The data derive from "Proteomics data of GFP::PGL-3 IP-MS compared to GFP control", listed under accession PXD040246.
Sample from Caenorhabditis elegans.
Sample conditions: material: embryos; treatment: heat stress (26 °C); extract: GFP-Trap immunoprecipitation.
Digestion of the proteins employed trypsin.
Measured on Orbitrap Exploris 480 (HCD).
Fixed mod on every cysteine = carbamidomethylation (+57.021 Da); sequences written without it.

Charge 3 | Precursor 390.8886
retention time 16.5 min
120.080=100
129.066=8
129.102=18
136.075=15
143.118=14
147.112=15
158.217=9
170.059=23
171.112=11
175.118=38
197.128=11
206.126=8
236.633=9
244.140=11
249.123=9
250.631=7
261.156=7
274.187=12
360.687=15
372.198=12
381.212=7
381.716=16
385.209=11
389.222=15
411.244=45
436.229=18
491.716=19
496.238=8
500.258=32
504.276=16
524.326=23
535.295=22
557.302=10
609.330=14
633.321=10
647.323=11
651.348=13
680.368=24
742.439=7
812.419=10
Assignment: RSQQFLHVR
Chance of being right: 99%
Modified residues: none
Precursor mass error: +1.9 ppm
Intensity explained: 46%
Cleavages seen: 7 of 8
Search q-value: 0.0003
Source protein: Geranylgeranyl transferase type-2 subunit alpha (CELE_M57.2, Q9TYY0)
Position in protein: 24-32
Precursor neutral mass: 1169.644 Da
Residues the ladder does not order: R1-S2
Peaks accounted for: y_1 = 175.118 | y_2 = 274.187 | y_3 = 411.244 | y_3++ = 206.126 | y_4 = 524.326 | b_2 = 244.140 | b_3 = 372.198 | b_4 = 500.258 | b_4++ = 250.631 | b_5 = 647.323 | prec-NH3+++ = 385.209 | FL internal = 261.156 | imm. F = 120.080